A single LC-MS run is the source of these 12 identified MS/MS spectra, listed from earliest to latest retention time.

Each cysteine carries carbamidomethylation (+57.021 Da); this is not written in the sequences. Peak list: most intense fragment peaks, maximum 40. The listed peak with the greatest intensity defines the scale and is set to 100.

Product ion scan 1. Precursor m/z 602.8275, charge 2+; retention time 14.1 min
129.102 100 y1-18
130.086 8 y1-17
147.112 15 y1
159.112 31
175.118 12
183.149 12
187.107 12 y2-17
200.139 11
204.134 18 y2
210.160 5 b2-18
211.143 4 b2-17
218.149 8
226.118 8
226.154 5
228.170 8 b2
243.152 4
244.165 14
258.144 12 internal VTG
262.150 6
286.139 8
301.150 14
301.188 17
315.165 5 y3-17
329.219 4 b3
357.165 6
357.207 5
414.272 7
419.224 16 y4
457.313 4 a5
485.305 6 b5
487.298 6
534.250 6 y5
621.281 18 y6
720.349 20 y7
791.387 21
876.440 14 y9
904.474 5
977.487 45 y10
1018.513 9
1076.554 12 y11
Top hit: KVTGVVSDSQGK [almost certain]
Order taken from the database: G4-V5, S9-Q10
Probably co-isolated: SVNISENKDAK, charge 2, m/z 602.81; its peaks: y2 = 218.149 | b3 = 301.150 | y7 = 791.387 | y8 = 904.474 | y9 = 1018.513

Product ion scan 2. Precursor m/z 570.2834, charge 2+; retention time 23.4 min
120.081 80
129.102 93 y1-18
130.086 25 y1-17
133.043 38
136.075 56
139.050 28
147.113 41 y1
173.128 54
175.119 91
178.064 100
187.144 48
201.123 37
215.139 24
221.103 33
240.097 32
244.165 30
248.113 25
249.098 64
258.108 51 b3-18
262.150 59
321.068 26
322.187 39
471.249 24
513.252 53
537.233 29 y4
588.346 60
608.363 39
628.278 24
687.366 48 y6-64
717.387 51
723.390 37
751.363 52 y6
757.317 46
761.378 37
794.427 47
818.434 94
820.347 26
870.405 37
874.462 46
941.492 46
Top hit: SSTITIDQM[Oxidation]K [highly likely]
Order taken from the database: S1-I4, T5-I6, D7-M9

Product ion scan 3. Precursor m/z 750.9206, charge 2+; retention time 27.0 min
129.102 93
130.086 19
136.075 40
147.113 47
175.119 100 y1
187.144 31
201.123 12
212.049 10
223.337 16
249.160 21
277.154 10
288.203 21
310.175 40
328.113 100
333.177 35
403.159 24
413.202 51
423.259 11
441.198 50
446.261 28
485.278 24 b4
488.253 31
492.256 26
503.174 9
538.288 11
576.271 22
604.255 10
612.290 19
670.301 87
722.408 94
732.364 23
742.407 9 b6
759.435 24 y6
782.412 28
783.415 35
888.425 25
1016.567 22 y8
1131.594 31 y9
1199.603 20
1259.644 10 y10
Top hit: KLQDEKETLLQR [highly likely]
Order taken from the database: K1-L2, E5-K6, E7-Q11

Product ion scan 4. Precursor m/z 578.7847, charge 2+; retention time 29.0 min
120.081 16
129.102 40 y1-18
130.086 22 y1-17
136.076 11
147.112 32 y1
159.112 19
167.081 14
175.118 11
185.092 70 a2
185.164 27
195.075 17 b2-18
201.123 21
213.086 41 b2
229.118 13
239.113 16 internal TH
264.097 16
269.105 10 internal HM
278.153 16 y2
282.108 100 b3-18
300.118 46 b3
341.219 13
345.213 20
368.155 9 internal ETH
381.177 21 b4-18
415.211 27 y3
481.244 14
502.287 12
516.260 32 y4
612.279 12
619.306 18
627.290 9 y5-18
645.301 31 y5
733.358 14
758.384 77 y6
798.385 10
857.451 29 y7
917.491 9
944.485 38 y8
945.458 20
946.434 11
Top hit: DPSVIETHMK [almost certain]
Order taken from the database: D1-P2

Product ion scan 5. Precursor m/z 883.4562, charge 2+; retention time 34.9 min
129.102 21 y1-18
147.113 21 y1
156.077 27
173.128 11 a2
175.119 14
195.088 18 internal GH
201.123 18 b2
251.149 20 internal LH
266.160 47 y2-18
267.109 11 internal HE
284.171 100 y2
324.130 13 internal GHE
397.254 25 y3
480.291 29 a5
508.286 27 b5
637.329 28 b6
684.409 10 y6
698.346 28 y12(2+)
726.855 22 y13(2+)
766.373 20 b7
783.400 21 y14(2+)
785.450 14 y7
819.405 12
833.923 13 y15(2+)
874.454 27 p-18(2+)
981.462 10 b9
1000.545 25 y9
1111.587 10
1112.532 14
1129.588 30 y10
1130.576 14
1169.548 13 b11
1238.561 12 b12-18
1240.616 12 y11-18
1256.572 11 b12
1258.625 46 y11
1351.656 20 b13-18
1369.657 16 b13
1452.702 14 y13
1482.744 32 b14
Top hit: VTLGHEESQTSSLLHK [almost certain]
Order taken from the database: S8-Q9

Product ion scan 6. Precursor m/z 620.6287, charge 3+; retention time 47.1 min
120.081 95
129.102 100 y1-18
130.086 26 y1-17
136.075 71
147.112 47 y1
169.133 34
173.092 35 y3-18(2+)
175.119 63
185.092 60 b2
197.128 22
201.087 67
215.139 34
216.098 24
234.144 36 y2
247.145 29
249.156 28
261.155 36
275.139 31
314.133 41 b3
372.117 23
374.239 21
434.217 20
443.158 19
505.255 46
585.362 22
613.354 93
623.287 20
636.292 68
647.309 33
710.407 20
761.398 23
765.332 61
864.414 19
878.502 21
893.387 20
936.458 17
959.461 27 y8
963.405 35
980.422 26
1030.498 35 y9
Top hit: [Acetyl]-AAEASSTGLASCHLVESK [highly likely]
Order taken from the database: A1-A2, A4-L9, S11-E16

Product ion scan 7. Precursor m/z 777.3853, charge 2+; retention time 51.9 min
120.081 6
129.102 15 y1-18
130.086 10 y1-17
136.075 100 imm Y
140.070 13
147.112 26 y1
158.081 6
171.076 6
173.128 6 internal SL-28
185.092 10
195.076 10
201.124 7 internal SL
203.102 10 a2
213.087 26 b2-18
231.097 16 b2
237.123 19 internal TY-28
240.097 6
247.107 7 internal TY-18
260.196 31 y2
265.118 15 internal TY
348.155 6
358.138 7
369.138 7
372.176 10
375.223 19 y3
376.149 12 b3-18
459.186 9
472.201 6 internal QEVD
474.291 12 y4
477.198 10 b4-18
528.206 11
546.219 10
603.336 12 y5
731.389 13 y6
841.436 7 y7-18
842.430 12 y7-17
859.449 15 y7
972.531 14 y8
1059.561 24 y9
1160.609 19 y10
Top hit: ETYTSLQQEVDIK [almost certain]
Order taken from the database: E1-T2

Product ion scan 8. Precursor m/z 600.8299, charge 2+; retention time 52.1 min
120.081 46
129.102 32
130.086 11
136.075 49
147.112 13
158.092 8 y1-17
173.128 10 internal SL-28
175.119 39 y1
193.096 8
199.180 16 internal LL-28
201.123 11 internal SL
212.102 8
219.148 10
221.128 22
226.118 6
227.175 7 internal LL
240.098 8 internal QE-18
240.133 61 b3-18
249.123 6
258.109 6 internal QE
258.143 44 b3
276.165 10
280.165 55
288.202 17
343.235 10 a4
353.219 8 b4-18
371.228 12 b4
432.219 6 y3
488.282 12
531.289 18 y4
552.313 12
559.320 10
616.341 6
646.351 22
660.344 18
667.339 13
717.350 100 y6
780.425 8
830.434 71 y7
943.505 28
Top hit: GSLLLGEVQER [almost certain]
Order taken from the database: G1-L3, G6-E7, Q9-E10

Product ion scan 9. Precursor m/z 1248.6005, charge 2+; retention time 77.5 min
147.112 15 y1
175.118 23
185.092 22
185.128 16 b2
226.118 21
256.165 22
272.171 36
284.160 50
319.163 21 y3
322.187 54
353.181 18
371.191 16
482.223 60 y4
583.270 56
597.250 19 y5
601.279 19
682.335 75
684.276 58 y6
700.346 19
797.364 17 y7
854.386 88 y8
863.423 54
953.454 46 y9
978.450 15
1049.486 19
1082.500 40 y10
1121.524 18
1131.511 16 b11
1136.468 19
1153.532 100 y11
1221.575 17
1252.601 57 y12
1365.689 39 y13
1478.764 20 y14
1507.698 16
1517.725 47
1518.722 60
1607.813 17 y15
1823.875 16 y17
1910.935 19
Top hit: LAENSASSEELLVAEVGISDYGDK [almost certain]
Order taken from the database: L1-A2, E3-S7, S8-E9, G22-D23

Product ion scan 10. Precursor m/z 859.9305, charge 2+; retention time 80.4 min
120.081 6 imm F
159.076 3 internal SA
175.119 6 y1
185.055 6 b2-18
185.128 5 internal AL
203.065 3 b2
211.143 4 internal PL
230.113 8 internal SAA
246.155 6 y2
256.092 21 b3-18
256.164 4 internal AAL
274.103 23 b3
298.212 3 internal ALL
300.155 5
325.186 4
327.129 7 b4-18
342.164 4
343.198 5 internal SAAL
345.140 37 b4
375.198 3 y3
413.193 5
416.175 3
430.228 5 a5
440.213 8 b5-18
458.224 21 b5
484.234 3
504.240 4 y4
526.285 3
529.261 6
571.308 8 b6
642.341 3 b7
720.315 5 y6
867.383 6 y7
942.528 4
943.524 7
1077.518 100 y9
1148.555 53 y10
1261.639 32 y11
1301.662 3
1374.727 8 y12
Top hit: DSAALLAPLFSEEEAR [almost certain]
Order taken from the database: D1-S2, P8-L9, S11-E12

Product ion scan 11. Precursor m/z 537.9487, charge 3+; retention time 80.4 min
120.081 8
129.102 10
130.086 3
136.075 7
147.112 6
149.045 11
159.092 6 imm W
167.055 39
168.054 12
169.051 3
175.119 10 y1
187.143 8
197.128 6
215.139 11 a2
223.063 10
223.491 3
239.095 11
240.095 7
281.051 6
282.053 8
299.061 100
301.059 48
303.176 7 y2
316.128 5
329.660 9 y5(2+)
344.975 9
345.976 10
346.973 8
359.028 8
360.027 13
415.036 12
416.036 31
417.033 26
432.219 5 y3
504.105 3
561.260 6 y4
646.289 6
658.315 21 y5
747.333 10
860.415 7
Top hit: EIWELIGIPEEQR [highly likely]
Order taken from the database: E1-I8

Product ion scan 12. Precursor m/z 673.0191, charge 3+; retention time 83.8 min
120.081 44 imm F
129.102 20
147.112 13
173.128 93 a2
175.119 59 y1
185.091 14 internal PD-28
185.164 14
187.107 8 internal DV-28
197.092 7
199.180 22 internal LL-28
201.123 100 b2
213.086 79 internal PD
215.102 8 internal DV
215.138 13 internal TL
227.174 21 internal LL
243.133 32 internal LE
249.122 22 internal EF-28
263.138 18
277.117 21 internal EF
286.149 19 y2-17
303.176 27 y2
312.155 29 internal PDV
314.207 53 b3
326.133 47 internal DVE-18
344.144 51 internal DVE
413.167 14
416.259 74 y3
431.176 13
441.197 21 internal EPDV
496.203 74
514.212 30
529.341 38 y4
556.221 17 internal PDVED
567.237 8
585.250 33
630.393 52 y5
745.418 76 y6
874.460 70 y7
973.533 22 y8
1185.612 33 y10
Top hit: SLLLEFEPDVEDTLLQR [almost certain]
Order taken from the database: S1-L2, L4-E7, P8-D9

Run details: Species: Mus musculus. Conditions of this sample: material: male germ cells; time: round spermatids; fraction: fraction 1. The digest was prepared with trypsin. The spectra come from Q Exactive HF, and fragmentation was by HCD.